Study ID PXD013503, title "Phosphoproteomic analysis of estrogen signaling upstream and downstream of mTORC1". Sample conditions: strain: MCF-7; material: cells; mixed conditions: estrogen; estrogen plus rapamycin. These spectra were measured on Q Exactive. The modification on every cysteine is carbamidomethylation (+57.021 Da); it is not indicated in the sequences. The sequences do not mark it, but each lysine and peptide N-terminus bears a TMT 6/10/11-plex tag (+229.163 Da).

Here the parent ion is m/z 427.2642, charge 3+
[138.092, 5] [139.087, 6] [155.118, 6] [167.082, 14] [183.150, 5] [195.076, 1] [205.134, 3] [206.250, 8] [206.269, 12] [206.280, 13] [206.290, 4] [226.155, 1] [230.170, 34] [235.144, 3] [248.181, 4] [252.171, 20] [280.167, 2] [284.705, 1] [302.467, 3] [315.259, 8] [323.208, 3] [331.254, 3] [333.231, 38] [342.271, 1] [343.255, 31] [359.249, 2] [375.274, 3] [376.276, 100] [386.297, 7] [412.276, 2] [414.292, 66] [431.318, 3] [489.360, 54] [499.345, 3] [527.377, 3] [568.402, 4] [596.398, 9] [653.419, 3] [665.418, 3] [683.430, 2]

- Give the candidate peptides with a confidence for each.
  IAIS[Phospho]PLK
Est. probability: 0.98
Could also be: nothing close

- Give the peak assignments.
  y1: 376.276
y2: 489.360
b1: 343.255
b2: 414.292
b3: 527.377
y1-NH3: 359.249
y3-H2O: 568.402
b4-H3PO4: 596.398
a1: 315.259
a2: 386.297
tag ion: 230.170

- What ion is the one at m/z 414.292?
  Identity of m/z 414.292: b2 - the first 2 residues (IA), charge 1+.

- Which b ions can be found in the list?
  b1, b2 and b3.

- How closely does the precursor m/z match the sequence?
  Calculation gives m/z 427.2646, hence an error of -0.8 ppm.

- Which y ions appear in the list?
  y1 and y2.